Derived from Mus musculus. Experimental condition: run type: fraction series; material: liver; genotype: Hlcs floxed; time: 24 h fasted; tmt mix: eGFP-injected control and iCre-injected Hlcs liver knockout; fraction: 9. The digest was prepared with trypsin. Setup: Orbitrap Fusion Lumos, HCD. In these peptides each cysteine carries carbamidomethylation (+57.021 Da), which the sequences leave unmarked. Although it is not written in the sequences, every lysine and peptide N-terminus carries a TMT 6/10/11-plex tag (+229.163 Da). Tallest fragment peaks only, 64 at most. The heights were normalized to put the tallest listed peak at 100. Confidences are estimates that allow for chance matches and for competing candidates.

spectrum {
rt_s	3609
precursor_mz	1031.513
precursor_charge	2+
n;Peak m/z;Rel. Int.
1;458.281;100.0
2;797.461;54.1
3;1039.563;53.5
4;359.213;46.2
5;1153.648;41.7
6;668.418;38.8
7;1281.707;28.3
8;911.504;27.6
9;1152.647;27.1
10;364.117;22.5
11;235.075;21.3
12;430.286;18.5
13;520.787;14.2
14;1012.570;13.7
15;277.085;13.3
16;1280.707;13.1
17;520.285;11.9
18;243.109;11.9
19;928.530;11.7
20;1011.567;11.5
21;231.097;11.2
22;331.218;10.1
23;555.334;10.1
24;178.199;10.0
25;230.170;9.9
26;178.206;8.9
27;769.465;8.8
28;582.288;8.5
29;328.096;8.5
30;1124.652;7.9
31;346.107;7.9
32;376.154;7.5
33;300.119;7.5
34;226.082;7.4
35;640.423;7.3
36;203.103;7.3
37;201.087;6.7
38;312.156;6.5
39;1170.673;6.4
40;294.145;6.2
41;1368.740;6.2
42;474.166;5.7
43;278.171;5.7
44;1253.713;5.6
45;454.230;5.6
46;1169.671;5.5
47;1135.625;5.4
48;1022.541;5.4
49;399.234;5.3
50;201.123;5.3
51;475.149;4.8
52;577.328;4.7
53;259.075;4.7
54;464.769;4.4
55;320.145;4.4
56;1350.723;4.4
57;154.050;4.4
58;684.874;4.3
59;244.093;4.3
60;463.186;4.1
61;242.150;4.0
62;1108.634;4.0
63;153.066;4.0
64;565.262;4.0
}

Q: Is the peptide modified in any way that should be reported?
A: Yes, record oxidation on M11.

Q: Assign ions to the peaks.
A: y3 at 320.145, b1 at 359.213, b2 at 458.281, b3 at 555.334, b4 at 668.418, b5 at 797.461, b6 at 911.504, b7 at 1039.563, b8 at 1152.647, b9 at 1280.707, y2-18 at 201.087, b7-17 at 1022.541, b8-17 at 1135.625, b10-17 at 1350.723, a1 at 331.218, a2 at 430.286, a4 at 640.423, a5 at 769.465, a7 at 1011.567, a8 at 1124.652, internal-VT at 201.123, internal-TE-28 at 203.103, internal-EN-18 at 226.082, internal-TE at 231.097, internal-SM(ox) at 235.075, internal-QL at 242.150, internal-NQ at 243.109, internal-EN at 244.093, internal-M(ox)E-18 at 259.075, internal-M(ox)E at 277.085, internal-SM(ox)E-18 at 346.107, internal-SM(ox)E at 364.117, internal-M(ox)EV at 376.154, internal-PLEN at 454.230, internal-SM(ox)EV at 463.186, internal-PLENQ at 582.288, tag ion at 230.170, a7 isotope at 1012.570

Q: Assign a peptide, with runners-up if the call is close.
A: EVPLENQLQSM(ox)EVTEA (99%)

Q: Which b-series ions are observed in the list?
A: b1, b2, b3, b4, b5, b6, b7, b8 and b9.

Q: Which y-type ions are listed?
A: y3.

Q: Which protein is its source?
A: Serine--tRNA ligase, cytoplasmic (Sars1, P26638), residues 497 to 512.